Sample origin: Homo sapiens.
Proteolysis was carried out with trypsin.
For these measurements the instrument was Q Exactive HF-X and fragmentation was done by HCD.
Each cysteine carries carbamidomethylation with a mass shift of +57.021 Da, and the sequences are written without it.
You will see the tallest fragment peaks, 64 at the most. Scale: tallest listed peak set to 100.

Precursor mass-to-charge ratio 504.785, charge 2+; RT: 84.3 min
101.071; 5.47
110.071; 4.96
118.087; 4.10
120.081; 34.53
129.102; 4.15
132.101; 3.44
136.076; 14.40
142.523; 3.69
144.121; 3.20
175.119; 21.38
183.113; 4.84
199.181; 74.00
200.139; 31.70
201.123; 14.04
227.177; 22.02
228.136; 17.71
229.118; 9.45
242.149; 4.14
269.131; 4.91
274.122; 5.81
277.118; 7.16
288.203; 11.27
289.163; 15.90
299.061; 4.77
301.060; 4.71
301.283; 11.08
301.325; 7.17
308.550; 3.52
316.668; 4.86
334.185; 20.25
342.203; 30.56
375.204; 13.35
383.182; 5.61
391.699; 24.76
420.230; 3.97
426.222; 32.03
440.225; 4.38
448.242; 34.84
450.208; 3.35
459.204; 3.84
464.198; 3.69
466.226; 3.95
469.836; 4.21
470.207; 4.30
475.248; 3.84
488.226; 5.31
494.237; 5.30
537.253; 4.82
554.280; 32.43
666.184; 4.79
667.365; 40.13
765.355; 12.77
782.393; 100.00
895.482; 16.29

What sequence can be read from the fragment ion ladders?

Since the precursor at m/z 504.785 has charge 2+, its neutral mass is 1007.555 Da.

With water plus a proton (19.018) as the starting point, the y ladder from the C-terminus reads:
y1 175.119: +156.101 = R
y2 289.163: +114.044 = N
y3 426.222: +137.059 = H
y4 554.280: +128.058 = Q
y5 667.365: +113.085 = L/I
y6 782.393: +115.028 = D
y7 895.482: +113.089 = L/I
Spacing between the final y ion and MH+: 113.08 = L/I

b-ion ladder, read starting at the N-terminus, from a single proton (1.007):
b2 227.177: +226.170 = a mass that would fit L/I + L/I
b3 342.203: +115.026 = D

The matched peptide is LLDLQHNR, calculated mass 1007.551 Da. Telling L from I takes more than these masses.

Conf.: confident
Peak assignments: 175.119 [y1] | 289.163 [y2] | 426.222 [y3] | 554.280 [y4] | 667.365 [y5] | 334.185 [y5 2+] | 782.393 [y6] | 391.699 [y6 2+] | 895.482 [y7] | 448.242 [y7 2+] | 227.177 [b2] | 342.203 [b3] | 537.253 [y4-NH3] | 269.131 [y4-NH3 2+] | 199.181 [a2] | 201.123 [internal-LD-CO] | 229.118 [internal-LD] | 242.149 [internal-LQ] | 494.237 [internal-DLQH] | 101.071 [Imm-Q] | 110.071 [Imm-H]